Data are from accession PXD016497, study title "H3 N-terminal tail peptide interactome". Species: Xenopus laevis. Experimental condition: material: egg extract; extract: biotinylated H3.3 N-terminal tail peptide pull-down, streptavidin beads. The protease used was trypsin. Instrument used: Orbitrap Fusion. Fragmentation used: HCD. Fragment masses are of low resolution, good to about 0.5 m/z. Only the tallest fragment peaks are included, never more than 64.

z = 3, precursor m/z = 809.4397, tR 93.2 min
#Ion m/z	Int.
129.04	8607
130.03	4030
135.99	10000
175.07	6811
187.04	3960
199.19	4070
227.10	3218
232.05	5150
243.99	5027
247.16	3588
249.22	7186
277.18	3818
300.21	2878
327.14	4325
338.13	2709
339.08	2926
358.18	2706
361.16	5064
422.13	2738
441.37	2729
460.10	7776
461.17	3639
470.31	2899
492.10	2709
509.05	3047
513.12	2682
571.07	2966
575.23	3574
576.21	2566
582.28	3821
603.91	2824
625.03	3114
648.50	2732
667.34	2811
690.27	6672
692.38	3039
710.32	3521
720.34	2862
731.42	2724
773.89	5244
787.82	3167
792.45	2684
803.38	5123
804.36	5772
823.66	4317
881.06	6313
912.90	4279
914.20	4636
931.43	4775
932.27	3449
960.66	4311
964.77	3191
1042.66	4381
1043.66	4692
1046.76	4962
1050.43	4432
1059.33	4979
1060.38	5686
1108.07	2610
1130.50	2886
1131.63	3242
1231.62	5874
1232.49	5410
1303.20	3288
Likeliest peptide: LLSVAVNPSGGTVTAQQLDTLWR
Est. probability: 0.99
PTMs: none; Theoretical neutral mass: 2425.2965 Da; Precursor error: +0.3 ppm; Bond coverage: 10 of 22; Stretches of unproven order: S3-S9, G10-V13, A15-Q16, T20-L21
Peak assignments:
175.07: y1
361.16: y2
575.23: y4
690.27: y5
803.38: y6
931.43: y7
1130.50: y9
1231.62: y10
773.89: y14 2+
227.10: b2
441.37: b9 2+
199.19: a2
932.27: y7 M+1
1232.49: y10 M+1